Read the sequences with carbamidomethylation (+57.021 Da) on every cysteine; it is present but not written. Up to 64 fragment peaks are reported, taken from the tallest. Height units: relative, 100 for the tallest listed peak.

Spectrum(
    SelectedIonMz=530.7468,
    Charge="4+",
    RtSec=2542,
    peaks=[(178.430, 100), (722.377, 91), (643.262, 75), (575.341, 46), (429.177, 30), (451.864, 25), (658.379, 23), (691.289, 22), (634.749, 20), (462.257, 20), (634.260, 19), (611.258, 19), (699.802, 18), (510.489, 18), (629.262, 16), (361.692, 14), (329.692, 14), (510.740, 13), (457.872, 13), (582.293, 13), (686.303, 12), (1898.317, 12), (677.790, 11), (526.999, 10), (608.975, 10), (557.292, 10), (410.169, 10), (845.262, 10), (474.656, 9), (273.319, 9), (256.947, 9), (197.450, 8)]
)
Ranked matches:
  DDKHEQDM(ox)VNGIM(ox)LSVEK | 90%
Intensity explained: 55% | Protein: Apolipoprotein B-100 (APOB, P04114) | Residues: 743-760 | Measured neutral mass: 2118.958 Da | Stretches of unproven order: D1-N10, S15-K18
Fragment assignments: 329.692 (y6-CH4SO 2+), 361.692 (y6 2+), 410.169 (b10 3+), 429.177 (b11 3+), 462.257 (y4), 575.341 (y5), 634.260 (b11-H2O 2+), 634.749 (b11-NH3 2+), 643.262 (b11 2+), 658.379 (y6-CH4SO), 691.289 (b12-NH3 2+), 699.802 (b12 2+), 722.377 (y6)

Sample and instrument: The sample was obtained from Homo sapiens. Cleavage enzyme: trypsin. These are HCD spectra acquired on Orbitrap Fusion Lumos.